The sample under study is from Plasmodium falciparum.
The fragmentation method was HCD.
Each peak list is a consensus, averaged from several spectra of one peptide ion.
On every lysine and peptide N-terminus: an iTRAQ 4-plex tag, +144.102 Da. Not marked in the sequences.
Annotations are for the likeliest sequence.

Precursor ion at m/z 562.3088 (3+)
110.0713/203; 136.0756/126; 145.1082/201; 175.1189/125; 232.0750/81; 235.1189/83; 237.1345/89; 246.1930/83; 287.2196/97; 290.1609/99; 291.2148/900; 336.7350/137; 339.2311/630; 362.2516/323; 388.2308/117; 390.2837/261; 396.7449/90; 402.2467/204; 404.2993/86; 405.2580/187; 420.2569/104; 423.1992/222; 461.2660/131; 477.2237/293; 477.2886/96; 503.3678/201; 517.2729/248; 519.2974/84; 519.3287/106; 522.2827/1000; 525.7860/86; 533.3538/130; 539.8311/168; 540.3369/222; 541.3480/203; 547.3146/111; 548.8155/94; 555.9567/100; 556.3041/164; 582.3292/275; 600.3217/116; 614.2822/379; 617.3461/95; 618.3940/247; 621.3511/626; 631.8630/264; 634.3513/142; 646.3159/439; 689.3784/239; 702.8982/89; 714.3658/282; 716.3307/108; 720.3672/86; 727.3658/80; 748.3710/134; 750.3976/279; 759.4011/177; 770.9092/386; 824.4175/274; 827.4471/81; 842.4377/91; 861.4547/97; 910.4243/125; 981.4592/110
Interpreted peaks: 291.21: y1, 339.23: y3²⁺, 646.32: internal-EEDK, 582.33: y7²⁺, 631.86: y8²⁺, 517.27: y6-NH3²⁺, 689.38: y9²⁺, 423.20: b2, 145.11: whole tag, 405.26: y2, 556.30: precursor-H2O³⁺, 461.27: y5²⁺, 136.08: imm. Y, 388.23: y2-NH3, 617.35: b4-H2O, 396.74: y4²⁺, 525.79: y6²⁺
Best hit: YDVLEEDKNK (very strong, 99%)
Modified residues: only the fixed ones
Elemental formula: C66[13C]9H121N16[15N]3O24
Theoretical neutral mass: 1683.9045 Da
Intensity explained: 34%
Cleavages seen: 9 of 9
Residues whose order the peaks leave open: none